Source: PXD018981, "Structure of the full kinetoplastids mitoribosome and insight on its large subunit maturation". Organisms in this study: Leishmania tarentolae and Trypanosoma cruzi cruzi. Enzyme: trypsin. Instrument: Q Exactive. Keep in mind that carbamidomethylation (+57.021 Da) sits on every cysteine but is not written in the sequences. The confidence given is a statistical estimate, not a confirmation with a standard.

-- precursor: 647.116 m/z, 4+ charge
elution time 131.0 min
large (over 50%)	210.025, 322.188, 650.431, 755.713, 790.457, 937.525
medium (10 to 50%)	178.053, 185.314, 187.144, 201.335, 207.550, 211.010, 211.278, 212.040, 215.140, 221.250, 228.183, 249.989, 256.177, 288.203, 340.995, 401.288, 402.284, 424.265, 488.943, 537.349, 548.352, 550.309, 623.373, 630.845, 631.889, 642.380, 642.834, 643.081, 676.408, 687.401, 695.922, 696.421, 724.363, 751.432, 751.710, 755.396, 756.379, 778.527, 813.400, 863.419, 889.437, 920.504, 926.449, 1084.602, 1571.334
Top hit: RVPALLKPQQGGQQFFNQFLIR
Confidence in the match: 0.99
Next best: none in contention
Modified residues: none
Chemical formula: C120H189N35O29
Calculated mass: 2584.4390 Da
Backbone bonds with an ion: 14 of 21
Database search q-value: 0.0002
Measured neutral mass: 2584.435 Da
Matched peaks:
288.20: y2
401.29: y3
548.35: y4
676.41: y5
790.46: y6
937.53: y7
1084.60: y8
256.18: b2
424.27: b4
537.35: b5
650.43: b6
778.53: b7
623.37: b12++
687.40: b13++
751.43: b14++
550.31: b15+++
920.50: y7-NH3
228.18: a2